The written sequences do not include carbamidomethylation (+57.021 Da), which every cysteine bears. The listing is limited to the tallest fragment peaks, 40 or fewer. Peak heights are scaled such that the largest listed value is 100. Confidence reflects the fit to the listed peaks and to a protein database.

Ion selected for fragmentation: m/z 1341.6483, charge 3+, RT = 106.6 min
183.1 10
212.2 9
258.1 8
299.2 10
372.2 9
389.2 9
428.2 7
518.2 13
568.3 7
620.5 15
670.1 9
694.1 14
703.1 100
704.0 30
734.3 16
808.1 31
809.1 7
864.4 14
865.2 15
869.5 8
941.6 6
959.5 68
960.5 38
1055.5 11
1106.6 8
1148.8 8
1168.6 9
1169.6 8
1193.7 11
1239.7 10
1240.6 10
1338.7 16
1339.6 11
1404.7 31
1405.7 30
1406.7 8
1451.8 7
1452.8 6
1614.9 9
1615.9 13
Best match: DTMHQQQWLAVIEELGGTEGALPIPNSFPQSEENQK at M+1, 90%
Elemental formula: C175H269N47O60S
Calculated mass: 4020.9164 Da
Explained intensity: 79%
Observed mass: 4021.923 Da (M+1 peak)
Marked peaks: y(2)-NH3 (258.1); y(3)-NH3 (372.2); y(3) (389.2); y(4) (518.2); b(10)^2+ (620.5); b(11)^2+ (670.1); y(12)^2+ (703.1); y(6) (734.3); y(14)^2+ (808.1); y(15)^2+ (864.4); b(7) (869.5); y(8)-H2O (941.6); y(8) (959.5); y(8) 13C (960.5); b(8) (1055.5); y(9) (1106.6); b(9) (1168.6); b(9) 13C (1169.6); y(10) (1193.7); b(10) (1239.7); b(10) 13C (1240.6); b(11) (1338.7); b(11) 13C (1339.6); y(12) (1404.7); y(12) 13C (1405.7); b(12) (1451.8); b(12) 13C (1452.8); y(14) (1614.9)

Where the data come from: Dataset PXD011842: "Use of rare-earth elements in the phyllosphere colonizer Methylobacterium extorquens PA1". The sample under study is from Methylorubrum extorquens PA1. The study examines how rare-earth elements such as La3+ regulate methanol dehydrogenases and other proteins in the phyllosphere bacterium Methylobacterium extorquens PA1. Proteomes of bacteria recovered from Arabidopsis thaliana leaves (in planta) were compared with those of bacteria grown on plates, and La3+-regulated proteins were identified in defined media. Enzyme: trypsin. The peptide ions were fragmented by HCD; the mass spectrometer was Orbitrap Fusion. Fragments were measured at unit resolution, so match them within 0.5 m/z.